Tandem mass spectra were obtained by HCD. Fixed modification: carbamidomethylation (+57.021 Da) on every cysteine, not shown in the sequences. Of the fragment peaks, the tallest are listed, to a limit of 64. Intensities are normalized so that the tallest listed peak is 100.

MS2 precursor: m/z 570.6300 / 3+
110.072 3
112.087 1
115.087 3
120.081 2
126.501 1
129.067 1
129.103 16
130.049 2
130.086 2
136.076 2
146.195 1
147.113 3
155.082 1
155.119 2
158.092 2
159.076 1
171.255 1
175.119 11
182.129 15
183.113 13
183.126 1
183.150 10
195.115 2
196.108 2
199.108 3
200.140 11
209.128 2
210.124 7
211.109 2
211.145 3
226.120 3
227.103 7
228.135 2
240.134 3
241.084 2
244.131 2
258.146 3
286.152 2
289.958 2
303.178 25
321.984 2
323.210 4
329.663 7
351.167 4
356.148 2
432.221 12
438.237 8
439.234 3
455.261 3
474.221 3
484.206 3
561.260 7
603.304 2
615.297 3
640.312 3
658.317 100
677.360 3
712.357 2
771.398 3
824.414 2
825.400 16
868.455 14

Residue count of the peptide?
Residues: 14.

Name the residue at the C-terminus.
That is arginine (R).

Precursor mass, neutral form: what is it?
Neutral mass: 1708.868 Da; formula: (m/z − 1.00728) × 3.

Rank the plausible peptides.
QVLDKEEPLPEEQR (almost certain, 99%)

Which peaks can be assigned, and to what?
658.32 y5 | 303.18 y2 | 825.40 b7-NH3 | 868.46 y7 | 432.22 y3 | 175.12 y1 | 200.14 a2 | 183.15 int. PL-CO | 438.24 b4-H2O | 561.26 y4 | 210.12 b2-H2O | 329.66 y5^2 | 227.10 int. EP | 323.21 b3-H2O | 771.40 y6 | 240.13 int. KE-H2O | 211.15 int. PL | 640.31 y5-H2O | 199.11 int. EP-CO | 484.21 int. PEEQ | 258.15 int. KE | 228.14 b2 | 824.41 b7-H2O | 211.11 b2-NH3 | 356.15 int. EEP | 244.13 int. DK | 286.15 y2-NH3 | 158.09 y1-NH3 | 112.09 imm R-NH3

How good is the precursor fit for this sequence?
The calculated value is m/z 570.6283, and the resulting error is +2.9 ppm.

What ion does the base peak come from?
The peak at m/z 658.317 is assigned to y5, which represents the last 5 residues (PEEQR), charge 1+.

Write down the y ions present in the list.
y1, y2, y3, y4, y5, y6 and y7.

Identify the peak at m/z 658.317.
That peak, m/z 658.317, is y5: the last 5 residues (PEEQR), charge 1+.